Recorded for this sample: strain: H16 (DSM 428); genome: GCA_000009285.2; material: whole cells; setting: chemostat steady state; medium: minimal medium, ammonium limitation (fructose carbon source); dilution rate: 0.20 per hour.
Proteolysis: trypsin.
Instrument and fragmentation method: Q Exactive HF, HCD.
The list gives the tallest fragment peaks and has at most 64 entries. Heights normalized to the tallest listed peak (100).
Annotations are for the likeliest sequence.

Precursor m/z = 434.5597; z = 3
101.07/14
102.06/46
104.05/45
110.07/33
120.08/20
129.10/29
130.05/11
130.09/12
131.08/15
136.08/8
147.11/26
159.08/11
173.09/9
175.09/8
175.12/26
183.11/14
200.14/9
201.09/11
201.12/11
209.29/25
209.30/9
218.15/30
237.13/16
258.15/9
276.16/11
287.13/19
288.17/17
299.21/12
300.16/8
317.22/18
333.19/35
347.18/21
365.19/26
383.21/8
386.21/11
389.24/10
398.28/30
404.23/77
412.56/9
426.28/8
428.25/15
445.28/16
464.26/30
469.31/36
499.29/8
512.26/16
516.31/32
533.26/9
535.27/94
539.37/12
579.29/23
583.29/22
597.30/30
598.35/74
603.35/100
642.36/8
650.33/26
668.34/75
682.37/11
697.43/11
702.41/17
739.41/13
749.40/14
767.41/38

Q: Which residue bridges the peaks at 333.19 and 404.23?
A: They sit 71.04 apart, and that matches alanine (A) (residue mass 71.04).

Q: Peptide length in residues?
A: The peptide has 12 residues.

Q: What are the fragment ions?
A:
ion	m/z
y1 +R	175.12
y3 +TG	333.19
y4 +A	404.23
y5 +M	535.27
b5	597.30
b6 +A	668.34
b7 +V	767.41
b4-18	464.26
b5-18	579.29
b6-18	650.33
b7-18	749.40
a1	102.06
a2	201.12
a7	739.41
M immonium	104.05

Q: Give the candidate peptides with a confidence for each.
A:
#1 EVRPDAVMATGR (0.99)

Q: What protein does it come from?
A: Malic enzyme (NAD-binding) (maeA, Q0K6Z3), residues 315 to 326.

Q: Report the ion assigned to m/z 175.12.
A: It is y1 at m/z 175.12: the last residue (R), charge 1+.

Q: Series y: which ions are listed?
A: y1, y3, y4 and y5.